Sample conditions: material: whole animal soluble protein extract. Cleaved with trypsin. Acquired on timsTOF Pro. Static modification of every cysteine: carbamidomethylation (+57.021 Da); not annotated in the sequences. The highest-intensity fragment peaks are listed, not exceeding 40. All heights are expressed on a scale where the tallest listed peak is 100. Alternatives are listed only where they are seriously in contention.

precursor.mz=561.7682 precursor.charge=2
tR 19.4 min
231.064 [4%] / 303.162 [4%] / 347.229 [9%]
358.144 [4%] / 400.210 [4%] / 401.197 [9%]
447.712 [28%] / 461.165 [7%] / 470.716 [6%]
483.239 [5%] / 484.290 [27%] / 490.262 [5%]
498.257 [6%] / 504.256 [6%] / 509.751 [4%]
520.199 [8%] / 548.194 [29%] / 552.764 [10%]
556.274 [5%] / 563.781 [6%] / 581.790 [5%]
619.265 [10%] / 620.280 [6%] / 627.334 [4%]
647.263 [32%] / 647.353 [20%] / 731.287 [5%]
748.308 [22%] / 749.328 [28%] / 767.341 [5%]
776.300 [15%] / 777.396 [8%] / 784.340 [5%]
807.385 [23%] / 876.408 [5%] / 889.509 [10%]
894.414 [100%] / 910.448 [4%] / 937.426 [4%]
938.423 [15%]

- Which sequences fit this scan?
  1) DLSCYHVTK: near certain, 99%

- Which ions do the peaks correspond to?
  894.41 -> y7, 548.19 -> internal SCYH, 447.71 -> y7 2+, 484.29 -> y4, 807.39 -> y6, 748.31 -> a6, 647.35 -> y5, 776.30 -> b6, 552.76 -> prec-H2O 2+, 347.23 -> y3, 504.26 -> y8 2+, 876.41 -> y7-H2O

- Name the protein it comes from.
  J domain-containing protein (XAT740_LOCUS7643, A0A813Z4B3, Adineta ricciae), residues 10 to 18 (not unique: other genes encoding it, 9).

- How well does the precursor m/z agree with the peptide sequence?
  We calculate m/z 561.7660, so the error is +3.8 ppm.